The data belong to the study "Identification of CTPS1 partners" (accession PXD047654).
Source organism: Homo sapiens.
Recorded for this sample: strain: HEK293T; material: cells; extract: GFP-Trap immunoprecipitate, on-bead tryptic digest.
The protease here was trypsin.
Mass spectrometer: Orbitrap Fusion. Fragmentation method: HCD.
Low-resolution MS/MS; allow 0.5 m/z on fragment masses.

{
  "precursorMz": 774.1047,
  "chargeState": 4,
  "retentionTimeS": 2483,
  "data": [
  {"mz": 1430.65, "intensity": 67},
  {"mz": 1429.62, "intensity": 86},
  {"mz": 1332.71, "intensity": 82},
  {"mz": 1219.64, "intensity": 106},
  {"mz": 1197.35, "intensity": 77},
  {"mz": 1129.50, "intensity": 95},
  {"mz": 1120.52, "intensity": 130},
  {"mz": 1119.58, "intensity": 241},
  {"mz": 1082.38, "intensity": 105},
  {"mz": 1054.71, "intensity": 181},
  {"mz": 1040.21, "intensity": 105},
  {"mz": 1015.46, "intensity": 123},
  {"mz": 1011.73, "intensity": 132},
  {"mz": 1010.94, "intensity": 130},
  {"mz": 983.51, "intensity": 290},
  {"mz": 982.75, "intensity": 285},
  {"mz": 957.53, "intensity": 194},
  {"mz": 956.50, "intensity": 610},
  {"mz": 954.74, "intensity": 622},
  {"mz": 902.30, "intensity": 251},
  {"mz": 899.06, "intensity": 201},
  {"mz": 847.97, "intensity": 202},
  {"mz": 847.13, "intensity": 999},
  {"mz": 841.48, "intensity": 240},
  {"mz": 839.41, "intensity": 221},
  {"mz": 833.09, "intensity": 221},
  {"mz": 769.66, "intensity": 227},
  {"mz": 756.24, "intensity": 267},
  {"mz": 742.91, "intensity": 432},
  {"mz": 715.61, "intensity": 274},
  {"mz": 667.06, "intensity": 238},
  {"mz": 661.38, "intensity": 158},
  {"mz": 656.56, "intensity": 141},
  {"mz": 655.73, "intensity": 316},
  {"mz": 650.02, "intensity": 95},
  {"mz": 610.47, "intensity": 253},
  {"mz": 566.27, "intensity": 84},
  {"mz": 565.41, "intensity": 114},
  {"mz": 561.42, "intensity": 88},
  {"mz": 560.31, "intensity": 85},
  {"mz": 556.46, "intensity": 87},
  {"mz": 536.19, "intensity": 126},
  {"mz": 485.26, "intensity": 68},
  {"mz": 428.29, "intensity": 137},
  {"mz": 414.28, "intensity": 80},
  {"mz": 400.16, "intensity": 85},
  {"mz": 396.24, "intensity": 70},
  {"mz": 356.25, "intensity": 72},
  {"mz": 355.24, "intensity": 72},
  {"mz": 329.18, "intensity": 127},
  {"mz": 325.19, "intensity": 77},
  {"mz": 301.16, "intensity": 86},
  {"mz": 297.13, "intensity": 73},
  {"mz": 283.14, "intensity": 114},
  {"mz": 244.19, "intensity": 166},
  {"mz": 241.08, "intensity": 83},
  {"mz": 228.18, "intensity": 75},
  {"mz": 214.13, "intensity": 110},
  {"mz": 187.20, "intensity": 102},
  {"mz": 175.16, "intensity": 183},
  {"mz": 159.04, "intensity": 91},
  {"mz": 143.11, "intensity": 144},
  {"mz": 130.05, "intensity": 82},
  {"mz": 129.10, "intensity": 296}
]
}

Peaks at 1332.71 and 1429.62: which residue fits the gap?
Subtraction gives 96.91, which matches the residue mass of proline (P) (97.05).

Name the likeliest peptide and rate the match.
KVSEEQGQENPADHDPIHDQSWYLDR
Probability: 99%
Alternative assignments: none close

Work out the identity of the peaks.
159.04 is imm. W, 175.16 is y1, 228.18 is b2, 297.13 is b3-H2O, 561.42 is y13+++, 565.41 is b10++, 610.47 is y9++, 655.73 is y16+++, 667.06 is y10++, 715.61 is y11++, 769.66 is p-H2O++++, 833.09 is b15++, 839.41 is y6, 841.48 is y13++, 899.06 is y14++, 956.50 is y24+++, 1015.46 is b9, 1040.21 is y17++, 1082.38 is y8, 1129.50 is b10, 1197.35 is y20++, 1219.64 is y9, 1332.71 is y10, 1429.62 is y11, 1430.65 is y11 13C

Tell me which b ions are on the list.
b2, b9, b10 and b15.

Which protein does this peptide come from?
Lysine-specific demethylase 3A (KDM3A, Q9Y4C1), residues 1191 to 1216.

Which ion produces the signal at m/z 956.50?
m/z 956.50 is due to y24+++, that is, the last 24 residues (SEEQGQENPADHDPIHDQSWYLDR), charge 3+.

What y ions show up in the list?
y1, y6, y8, y9, y10, y11, y13, y14, y16, y17, y20 and y24.